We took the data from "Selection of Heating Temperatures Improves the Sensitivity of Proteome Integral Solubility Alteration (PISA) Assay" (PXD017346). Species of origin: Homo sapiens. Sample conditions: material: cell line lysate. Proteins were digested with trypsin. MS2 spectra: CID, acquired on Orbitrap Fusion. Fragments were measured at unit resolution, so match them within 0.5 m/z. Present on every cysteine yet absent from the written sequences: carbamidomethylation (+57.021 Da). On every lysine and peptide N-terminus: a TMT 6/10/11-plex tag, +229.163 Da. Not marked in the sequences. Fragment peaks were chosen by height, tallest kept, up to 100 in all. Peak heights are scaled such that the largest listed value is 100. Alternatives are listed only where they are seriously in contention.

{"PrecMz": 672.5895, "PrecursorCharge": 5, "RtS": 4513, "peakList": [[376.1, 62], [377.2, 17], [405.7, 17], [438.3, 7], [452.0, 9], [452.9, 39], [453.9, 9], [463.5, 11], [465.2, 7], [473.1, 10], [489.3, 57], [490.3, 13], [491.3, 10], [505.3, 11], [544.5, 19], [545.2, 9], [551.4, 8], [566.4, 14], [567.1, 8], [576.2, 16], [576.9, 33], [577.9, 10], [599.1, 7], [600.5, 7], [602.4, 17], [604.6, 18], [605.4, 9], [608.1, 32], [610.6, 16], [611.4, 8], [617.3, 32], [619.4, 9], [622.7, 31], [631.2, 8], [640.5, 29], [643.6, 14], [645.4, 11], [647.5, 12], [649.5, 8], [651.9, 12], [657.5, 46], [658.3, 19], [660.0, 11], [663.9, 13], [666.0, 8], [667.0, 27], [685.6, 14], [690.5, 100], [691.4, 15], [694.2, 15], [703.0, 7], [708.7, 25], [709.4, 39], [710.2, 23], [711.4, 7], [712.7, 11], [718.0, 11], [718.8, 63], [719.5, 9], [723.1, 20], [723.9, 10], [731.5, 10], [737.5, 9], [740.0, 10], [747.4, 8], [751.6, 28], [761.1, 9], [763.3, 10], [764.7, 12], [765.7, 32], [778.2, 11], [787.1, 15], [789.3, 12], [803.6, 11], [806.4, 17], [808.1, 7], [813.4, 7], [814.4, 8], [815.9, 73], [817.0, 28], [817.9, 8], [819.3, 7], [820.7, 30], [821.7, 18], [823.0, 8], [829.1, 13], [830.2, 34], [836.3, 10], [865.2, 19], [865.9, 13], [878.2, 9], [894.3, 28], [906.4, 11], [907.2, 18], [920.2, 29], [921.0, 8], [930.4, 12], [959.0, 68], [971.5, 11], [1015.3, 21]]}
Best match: SKDDQVTVIGAGVTLHEALAAAELLK and a sodium ion in place of a proton (+21.982 Da), position not fixed by the fragments
ID confidence: 90%
Protein: Transketolase (TKT, P29401) | Organism: Homo sapiens | Neutral mass: 3357.911 Da
Fragment matches:
y1	376.1
y1 13C	377.2
b4(2+)	452.9
y2	489.3
y2 13C	490.3
y3	602.4
y12(2+)	765.7
y13(2+)	815.9
y22(3+)	819.3
b13(2+)	865.2
y15(2+)	894.3